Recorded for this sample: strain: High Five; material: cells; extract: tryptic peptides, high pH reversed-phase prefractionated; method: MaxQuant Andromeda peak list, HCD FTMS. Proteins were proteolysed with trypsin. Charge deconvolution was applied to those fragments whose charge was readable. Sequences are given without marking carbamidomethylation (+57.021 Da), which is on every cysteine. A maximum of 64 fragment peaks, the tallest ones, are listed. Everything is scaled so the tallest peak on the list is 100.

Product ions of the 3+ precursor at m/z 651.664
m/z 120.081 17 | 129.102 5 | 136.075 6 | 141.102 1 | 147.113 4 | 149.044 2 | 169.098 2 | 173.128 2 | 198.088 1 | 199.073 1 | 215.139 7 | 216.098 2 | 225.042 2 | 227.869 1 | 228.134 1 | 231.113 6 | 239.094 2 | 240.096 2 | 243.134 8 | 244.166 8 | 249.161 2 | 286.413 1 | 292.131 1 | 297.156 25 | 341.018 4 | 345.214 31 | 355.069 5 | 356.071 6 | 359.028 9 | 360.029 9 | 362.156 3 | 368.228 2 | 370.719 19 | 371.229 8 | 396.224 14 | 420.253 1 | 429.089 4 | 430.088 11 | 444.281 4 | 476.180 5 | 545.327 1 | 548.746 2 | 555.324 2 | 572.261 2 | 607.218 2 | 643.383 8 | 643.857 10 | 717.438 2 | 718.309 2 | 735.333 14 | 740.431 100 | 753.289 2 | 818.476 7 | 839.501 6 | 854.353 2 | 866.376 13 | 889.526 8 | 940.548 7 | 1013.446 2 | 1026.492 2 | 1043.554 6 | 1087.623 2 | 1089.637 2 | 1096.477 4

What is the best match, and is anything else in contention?
IEQSGGYMFTVPAQVPTK - 0.98

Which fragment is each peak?
740.431  y7
345.214  y3
297.156  internal-PAQ
370.719  y7^2
120.081  F immonium
735.333  b7
396.224  internal-VPAQ
866.376  b8
643.383  y6
243.134  b2
215.139  a2
940.548  y9
839.501  y8
136.075  Y immonium
129.102  y1-H2O
1096.477  b10-H2O
444.281  y4
147.113  y1
1013.446  b9
718.309  b7-NH3
216.098  internal-QS
169.098  internal-PA
1087.623  y10
198.088  internal-QS-H2O
420.253  y8^2
228.134  internal-QV
141.102  internal-PA-CO

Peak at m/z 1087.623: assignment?
m/z 1087.623 corresponds to y10, i.e. the last 10 residues (FTVPAQVPTK), charge 1+.